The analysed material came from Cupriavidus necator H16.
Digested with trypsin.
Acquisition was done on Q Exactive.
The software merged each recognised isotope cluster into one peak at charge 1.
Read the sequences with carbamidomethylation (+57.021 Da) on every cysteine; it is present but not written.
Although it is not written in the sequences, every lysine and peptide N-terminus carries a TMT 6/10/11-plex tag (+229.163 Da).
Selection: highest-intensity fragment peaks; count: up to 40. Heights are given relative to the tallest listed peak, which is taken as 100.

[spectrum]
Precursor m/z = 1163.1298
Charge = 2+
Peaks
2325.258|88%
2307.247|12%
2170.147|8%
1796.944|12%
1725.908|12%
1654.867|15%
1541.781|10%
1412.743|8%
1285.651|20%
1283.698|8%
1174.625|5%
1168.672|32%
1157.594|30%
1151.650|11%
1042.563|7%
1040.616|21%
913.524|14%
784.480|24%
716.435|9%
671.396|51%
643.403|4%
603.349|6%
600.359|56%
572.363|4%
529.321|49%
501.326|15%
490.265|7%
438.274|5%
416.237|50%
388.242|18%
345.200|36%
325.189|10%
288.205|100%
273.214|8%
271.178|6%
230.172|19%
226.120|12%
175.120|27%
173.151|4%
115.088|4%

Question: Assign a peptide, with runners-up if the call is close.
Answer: DALAALEEDQPQVLISDIR
Probability correct: 99%

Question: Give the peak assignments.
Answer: 175.120 [y1], 288.205 [y2], 490.265 [y4], 603.349 [y5], 716.435 [y6], 1040.616 [y9], 1168.672 [y10], 1283.698 [y11], 1412.743 [y12], 1541.781 [y13], 1654.867 [y14], 1725.908 [y15], 1796.944 [y16], 345.200 [b1], 416.237 [b2], 529.321 [b3], 600.359 [b4], 671.396 [b5], 784.480 [b6], 913.524 [b7], 1042.563 [b8], 1157.594 [b9], 1285.651 [b10], 271.178 [y2-17], 1151.650 [y10-17], 388.242 [a2], 501.326 [a3], 572.363 [a4], 643.403 [a5], 2325.258 [p], 226.120 [int QP], 325.189 [int PQV], 438.274 [int PQVL], 230.172 [tag ion]

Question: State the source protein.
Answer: DNA-binding transcriptional regulator NtrC (ntrC, Q0K993), residues 36 to 54.

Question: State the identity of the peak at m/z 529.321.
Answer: You are looking at b3 at m/z 529.321, which corresponds to the first 3 residues (DAL), charge 1+.

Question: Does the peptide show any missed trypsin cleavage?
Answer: There are none.

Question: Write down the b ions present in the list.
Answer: b1, b2, b3, b4, b5, b6, b7, b8, b9 and b10.